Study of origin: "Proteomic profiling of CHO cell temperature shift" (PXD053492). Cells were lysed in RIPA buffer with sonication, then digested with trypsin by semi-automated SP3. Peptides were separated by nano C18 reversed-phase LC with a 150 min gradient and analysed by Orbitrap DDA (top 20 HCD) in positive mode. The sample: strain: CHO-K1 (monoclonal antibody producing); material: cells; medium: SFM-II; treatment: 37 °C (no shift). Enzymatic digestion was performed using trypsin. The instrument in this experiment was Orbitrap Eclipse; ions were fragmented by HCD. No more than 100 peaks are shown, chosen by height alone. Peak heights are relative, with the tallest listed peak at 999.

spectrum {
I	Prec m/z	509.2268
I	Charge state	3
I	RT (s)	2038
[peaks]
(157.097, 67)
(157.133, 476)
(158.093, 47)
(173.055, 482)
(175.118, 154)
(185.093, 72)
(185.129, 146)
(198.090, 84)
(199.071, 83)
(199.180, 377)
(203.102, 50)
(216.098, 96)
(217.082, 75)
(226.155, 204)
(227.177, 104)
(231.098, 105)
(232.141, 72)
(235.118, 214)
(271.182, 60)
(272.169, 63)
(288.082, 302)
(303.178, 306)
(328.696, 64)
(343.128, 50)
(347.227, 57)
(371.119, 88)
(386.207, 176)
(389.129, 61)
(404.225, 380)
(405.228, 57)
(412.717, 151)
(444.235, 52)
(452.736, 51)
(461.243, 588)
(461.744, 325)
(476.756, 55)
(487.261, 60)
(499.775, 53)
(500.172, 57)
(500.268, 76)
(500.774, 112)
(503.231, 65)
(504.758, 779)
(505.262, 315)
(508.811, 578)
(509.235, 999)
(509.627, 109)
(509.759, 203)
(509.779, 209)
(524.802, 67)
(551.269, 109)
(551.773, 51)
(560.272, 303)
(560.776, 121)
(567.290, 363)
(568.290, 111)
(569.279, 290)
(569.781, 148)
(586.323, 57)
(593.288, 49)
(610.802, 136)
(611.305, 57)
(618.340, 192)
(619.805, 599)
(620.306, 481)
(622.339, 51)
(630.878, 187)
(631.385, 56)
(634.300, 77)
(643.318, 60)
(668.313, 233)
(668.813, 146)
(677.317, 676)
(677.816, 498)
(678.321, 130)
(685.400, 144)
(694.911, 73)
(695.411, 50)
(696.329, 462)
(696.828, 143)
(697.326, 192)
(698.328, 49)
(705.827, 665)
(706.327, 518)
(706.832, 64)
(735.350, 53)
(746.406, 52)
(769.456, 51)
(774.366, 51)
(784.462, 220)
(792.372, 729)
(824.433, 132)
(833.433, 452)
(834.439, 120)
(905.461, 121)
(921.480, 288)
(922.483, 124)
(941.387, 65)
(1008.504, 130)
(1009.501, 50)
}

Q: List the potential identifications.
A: N[Deamidated]GDTESPKEYTAGR [0.99]

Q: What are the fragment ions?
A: 157.10 [SP-CO internal], 158.09 [y1-NH3], 173.06 [b2], 175.12 [y1], 185.09 [SP internal], 199.07 [DT-H2O internal], 203.10 [TE-CO internal], 217.08 [DT internal], 226.16 [PK internal], 231.10 [TE internal], 232.14 [y2], 288.08 [b3], 303.18 [y3], 371.12 [b4-H2O], 389.13 [b4], 404.23 [y4], 405.23 [y4 isotope], 412.72 [y7++], 461.24 [y8++], 461.74 [y8++ isotope], 503.23 [prec-H2O+++], 504.76 [y9++], 505.26 [y9++ isotope], 560.27 [y10-H2O++], 560.78 [y10-H2O++ isotope], 567.29 [y5], 568.29 [y5 isotope], 569.28 [y10++], 569.78 [y10++ isotope], 610.80 [y11-H2O++], 611.31 [y11-H2O++ isotope], 619.81 [y11++], 620.31 [y11++ isotope], 668.31 [y12-H2O++], 668.81 [y12-H2O++ isotope], 677.32 [y12++], 677.82 [y12++ isotope], 678.32 [y12++ 2nd isotope], 696.33 [y6], 697.33 [y6 isotope], 698.33 [y6 2nd isotope], 705.83 [y13++], 706.33 [y13++ isotope], 706.83 [y13++ 2nd isotope], 824.43 [y7], 921.48 [y8], 922.48 [y8 isotope], 941.39 [b9-H2O], 1008.50 [y9], 1009.50 [y9 isotope]

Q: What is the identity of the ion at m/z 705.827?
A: The ion y13++ gives the peak at m/z 705.827; it corresponds to the last 13 residues (GDTESPKEYTAGR), charge 2+.

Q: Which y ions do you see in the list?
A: y1, y2, y3, y4, y5, y6, y7, y8, y9, y10, y11, y12 and y13.

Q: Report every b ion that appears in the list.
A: b2, b3 and b4.